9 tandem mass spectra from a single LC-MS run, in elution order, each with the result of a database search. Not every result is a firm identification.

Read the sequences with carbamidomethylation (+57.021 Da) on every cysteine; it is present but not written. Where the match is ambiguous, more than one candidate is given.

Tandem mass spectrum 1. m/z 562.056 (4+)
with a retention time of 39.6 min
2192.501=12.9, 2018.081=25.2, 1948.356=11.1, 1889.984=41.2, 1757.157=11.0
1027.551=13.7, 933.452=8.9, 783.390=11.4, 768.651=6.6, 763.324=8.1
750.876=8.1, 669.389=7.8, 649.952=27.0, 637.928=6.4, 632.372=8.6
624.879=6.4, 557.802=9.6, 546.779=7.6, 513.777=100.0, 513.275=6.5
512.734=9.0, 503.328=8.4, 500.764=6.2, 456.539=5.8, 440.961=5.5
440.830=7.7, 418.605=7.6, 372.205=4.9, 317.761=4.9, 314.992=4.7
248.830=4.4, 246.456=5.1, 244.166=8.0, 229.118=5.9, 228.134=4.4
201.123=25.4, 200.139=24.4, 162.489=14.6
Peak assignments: 503.33 [y4], 632.37 [y5], 933.45 [y8], 783.39 [y13++], 1889.98 [y16], 2018.08 [y17], 228.13 [b2], 372.21 [y6-H2O++], 200.14 [a2], 557.80 [precursor-NH3++++]
Peptide call: NLKPVKPM(ox)QFLGDEETVRK
Probability correct: 90%
Alternative assignments: none found
Bonds covered: 6 of 18

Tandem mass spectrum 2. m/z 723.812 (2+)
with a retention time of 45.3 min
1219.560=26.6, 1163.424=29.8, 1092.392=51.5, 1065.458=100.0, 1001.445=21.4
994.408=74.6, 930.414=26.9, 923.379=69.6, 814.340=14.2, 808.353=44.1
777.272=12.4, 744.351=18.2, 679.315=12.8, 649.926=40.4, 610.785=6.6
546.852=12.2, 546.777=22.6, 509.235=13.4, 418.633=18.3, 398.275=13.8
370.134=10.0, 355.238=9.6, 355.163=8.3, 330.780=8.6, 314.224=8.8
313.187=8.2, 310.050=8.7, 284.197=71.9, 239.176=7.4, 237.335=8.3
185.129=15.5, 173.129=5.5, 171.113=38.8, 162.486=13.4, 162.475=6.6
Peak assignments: 509.24 [y5], 777.27 [y7], 1092.39 [y10], 1163.42 [y11], 171.11 [b2], 284.20 [b3], 355.24 [b4], 679.32 [y7-H3PO4], 808.35 [y8-H3PO4], 923.38 [y9-H3PO4], 994.41 [y10-H3PO4], 1065.46 [y11-H3PO4], 185.13 [int(LA)]
Peptide call: GILAADES(ph)TGSM(ox)AK
Probability correct: 70%
Alternative assignments: GILAADEST(ph)GSM(ox)AK (20%); GILAADESTGS(ph)M(ox)AK (5%)
The fragments leave the site open.

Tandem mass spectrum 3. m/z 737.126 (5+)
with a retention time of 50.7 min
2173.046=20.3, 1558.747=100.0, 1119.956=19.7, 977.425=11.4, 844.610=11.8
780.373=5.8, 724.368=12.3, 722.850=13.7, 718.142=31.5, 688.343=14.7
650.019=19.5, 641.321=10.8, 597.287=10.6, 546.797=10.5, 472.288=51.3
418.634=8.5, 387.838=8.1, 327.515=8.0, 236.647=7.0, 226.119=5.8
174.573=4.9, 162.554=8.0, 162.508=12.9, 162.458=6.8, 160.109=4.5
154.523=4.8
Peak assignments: 472.29 [y4], 236.65 [y4++], 724.37 [y6], 327.52 [y8+++], 641.32 [y10++], 722.85 [y11++], 1558.75 [y12]
Peptide call: IGHHS(ph)TSDDSSAYRSVDEVNYWDKQDHPISR
Probability correct: 10%
Alternative assignments: IGHHSTS(ph)DDSSAYRSVDEVNYWDKQDHPISR (10%); IGHHSTSDDSSAYRS(ph)VDEVNYWDKQDHPISR (10%); IGHHSTSDDS(ph)SAYRSVDEVNYWDKQDHPISR (10%)
The fragments leave the site open.

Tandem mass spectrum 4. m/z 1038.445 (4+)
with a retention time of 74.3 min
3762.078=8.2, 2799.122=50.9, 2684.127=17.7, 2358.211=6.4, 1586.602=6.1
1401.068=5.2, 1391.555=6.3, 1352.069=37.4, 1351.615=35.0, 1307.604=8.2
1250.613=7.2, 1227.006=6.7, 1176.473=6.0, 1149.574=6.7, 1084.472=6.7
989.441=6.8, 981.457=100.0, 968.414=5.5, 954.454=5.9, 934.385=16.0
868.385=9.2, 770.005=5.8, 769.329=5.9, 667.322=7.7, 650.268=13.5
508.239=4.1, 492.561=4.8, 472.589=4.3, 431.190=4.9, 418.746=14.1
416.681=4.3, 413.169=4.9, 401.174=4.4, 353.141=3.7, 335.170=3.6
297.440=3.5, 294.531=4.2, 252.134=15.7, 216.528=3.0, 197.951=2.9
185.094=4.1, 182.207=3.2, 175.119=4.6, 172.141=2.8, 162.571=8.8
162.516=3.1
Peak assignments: 175.12 [y1], 1176.47 [y22++], 1227.01 [y23++], 1352.07 [y25++], 868.39 [b8], 981.46 [b9], 1149.57 [b11], 1250.61 [b12], 989.44 [y9-NH3], 769.33 [y14-H3PO4++], 1391.56 [y26-H2O++], 667.32 [b13-H2O++]
Peptide call: SRGEYSSTLPATTPSYTSGTSPTSVS(ph)SMEDDSDSSPSRR
Probability correct: 10%
Alternative assignments: SRGEYSSTLPATTPSYTSGTSPTSVSSMEDDSDSS(ph)PSRR (10%); SRGEYSSTLPATTPSYTSGTSPTSVSS(ph)MEDDSDSSPSRR (10%); SRGEYSSTLPATTPSYTSGTS(ph)PTSVSSMEDDSDSSPSRR (10%)
The fragments leave the site open.

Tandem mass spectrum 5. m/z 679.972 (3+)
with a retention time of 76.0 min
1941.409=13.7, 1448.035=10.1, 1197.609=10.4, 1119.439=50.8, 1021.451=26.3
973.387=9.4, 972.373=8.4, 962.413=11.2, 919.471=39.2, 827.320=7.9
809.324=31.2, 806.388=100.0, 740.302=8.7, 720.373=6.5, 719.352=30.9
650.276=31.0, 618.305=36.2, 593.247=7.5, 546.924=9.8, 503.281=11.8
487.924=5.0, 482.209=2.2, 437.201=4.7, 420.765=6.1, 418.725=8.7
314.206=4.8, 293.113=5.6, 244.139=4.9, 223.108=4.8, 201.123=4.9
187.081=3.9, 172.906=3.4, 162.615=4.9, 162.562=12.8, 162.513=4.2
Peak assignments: 503.28 [y4], 618.31 [y5], 719.35 [y6], 806.39 [y7], 919.47 [y8], 244.14 [b2], 740.30 [b6], 827.32 [b7], 1119.44 [b9], 593.25 [b5-H2O], 809.32 [b7-H2O], 972.37 [b8-H2O], 1021.45 [b9-H3PO4], 201.12 [int(LS)], 293.11 [int(YE)]
Peptide call: SRS(ph)LSESYELSTDLQDK
Probability correct: 70%
Alternative assignments: SRSLS(ph)ESYELSTDLQDK (20%); S(ph)RSLSESYELSTDLQDK (10%)
The fragments leave the site open.

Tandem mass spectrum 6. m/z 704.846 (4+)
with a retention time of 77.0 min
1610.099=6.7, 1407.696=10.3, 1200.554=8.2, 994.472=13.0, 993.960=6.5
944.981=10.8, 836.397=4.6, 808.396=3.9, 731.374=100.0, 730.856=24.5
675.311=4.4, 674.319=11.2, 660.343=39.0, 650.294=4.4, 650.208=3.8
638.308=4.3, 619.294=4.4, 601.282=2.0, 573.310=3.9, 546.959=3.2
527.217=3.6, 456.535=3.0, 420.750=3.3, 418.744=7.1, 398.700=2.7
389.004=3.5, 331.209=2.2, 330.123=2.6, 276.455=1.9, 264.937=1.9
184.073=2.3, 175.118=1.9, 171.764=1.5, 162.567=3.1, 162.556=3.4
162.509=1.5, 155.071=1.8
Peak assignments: 175.12 [y1], 331.21 [y3], 573.31 [y5], 660.34 [y6], 731.37 [y7], 1200.55 [b9], 674.32 [b10++], 730.86 [b11++], 836.40 [b14++], 993.96 [b19++], 944.98 [b19-H3PO4++]
Peptide call: RQNT(ph)IEQLHFIPGGGGSGGVASNQGVR
Probability correct: 90%
Alternative assignments: none found
Bonds covered: 10 of 26

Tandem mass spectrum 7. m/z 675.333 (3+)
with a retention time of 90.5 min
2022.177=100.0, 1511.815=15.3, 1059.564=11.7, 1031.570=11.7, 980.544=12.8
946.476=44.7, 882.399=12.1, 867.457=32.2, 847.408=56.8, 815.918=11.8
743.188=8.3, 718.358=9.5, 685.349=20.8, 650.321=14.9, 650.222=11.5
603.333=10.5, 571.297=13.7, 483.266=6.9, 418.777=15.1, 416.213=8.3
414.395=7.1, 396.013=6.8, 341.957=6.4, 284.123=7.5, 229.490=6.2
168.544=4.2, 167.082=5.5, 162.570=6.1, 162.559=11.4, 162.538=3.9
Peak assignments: 685.35 [y7], 571.30 [b6], 718.36 [b7], 847.41 [b8], 946.48 [b9], 1059.56 [b10], 867.46 [y9-H3PO4], 980.54 [y10-H3PO4], 1031.57 [a10], 284.12 [int(APD)]
Peptide call: RASGQAFEVILS(ph)PSAPDAK
Probability correct: 90%
Alternative assignments: none found
Bonds covered: 6 of 18

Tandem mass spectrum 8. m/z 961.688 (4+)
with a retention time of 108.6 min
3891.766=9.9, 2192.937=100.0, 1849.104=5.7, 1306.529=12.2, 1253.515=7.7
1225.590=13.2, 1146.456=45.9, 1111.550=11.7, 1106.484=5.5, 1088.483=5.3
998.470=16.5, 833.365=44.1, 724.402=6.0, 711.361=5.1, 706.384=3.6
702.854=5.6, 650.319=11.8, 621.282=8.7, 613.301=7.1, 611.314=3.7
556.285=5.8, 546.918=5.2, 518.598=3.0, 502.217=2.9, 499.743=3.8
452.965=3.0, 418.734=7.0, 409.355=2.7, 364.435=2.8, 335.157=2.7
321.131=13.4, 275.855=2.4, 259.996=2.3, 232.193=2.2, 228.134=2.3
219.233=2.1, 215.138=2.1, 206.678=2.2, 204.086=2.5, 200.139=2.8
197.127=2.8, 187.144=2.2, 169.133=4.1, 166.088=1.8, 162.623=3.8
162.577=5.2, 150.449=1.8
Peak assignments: 621.28 [y5], 833.37 [y7], 1306.53 [y11], 1146.46 [y19++], 1253.52 [y21++], 215.14 [b2], 611.31 [b6], 724.40 [b7], 998.47 [b9], 499.74 [b9++], 1111.55 [b10], 556.29 [b10++], 1225.59 [b11], 613.30 [b11++], 197.13 [b2-H2O], 706.38 [b7-H2O], 711.36 [b13-H2O++], 187.14 [a2], 200.14 [int(NL-CO)], 228.13 [int(NL)]
Peptide call: TLTHSAICNLNITLPVY(ph)SKESDSEQEPDEETSR
Probability correct: 60%
Alternative assignments: TLTHSAICNLNITLPVYS(ph)KESDSEQEPDEETSR (10%); TLTHSAICNLNITLPVYSKES(ph)DSEQEPDEETSR (10%); TLTHSAICNLNIT(ph)LPVYSKESDSEQEPDEETSR (10%)
The fragments leave the site open.

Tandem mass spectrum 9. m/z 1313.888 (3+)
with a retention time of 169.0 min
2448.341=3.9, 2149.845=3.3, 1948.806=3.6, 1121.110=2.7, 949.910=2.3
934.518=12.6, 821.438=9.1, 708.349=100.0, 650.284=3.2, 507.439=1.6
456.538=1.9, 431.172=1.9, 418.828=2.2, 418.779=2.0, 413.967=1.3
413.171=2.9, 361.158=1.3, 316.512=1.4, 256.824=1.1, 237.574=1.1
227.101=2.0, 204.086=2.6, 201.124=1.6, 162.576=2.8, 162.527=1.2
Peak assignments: 708.35 [y6], 821.44 [y7], 934.52 [y8], 201.12 [b2], 413.17 [b4-H2O], 227.10 [int(PE)]
Peptide call: SIDDLPEWNFDGSSTYQSEGSNS(ph)DMYLIPSAMFR
Probability correct: 15%
Alternative assignments: SIDDLPEWNFDGSSTYQSEGS(ph)NSDMYLIPSAMFR (10%); SIDDLPEWNFDGSSTYQS(ph)EGSNSDMYLIPSAMFR (10%); SIDDLPEWNFDGS(ph)STYQSEGSNSDMYLIPSAMFR (5%)
The fragments leave the site open.

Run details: The sample was taken from Carassius carassius. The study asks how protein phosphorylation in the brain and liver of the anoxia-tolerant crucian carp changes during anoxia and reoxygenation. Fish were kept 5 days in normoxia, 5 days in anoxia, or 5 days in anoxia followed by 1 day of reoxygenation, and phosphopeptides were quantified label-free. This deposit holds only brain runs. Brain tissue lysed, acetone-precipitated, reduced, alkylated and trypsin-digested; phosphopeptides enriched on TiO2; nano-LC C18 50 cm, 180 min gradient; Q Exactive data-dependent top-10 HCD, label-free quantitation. Experimental condition: material: brain; extract: phosphopeptides (TiO2 enrichment). Peptides were produced with trypsin as the protease. Acquired on Q Exactive.